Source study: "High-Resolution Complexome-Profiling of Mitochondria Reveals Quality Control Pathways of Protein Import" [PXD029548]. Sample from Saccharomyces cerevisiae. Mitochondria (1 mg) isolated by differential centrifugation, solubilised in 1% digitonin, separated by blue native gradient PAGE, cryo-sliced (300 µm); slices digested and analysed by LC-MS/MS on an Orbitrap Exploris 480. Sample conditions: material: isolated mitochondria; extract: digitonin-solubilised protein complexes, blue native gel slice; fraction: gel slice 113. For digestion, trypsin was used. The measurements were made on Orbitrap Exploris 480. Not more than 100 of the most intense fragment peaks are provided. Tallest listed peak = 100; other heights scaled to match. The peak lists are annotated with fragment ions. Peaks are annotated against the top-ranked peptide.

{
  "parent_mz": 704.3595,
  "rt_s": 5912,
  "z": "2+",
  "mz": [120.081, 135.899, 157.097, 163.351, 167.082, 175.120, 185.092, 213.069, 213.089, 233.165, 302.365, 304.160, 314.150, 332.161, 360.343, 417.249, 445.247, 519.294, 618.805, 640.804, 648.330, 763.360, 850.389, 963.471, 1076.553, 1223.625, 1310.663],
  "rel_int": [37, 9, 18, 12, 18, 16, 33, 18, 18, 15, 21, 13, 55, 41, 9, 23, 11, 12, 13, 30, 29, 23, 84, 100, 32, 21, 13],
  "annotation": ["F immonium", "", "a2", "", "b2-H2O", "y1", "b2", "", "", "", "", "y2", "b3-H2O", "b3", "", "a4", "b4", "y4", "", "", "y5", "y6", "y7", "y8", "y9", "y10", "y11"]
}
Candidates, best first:
- PSFILSDESKER: 0.99
Precursor error: +0.2 ppm; Explained intensity: 80%; Bonds covered: 10 of 11; From protein: Mitochondrial import receptor subunit TOM7 (TOM7, P53507); Precursor neutral mass: 1406.704 Da; Termini: one end was not made by the enzyme; Order not shown by the fragments: S9-K10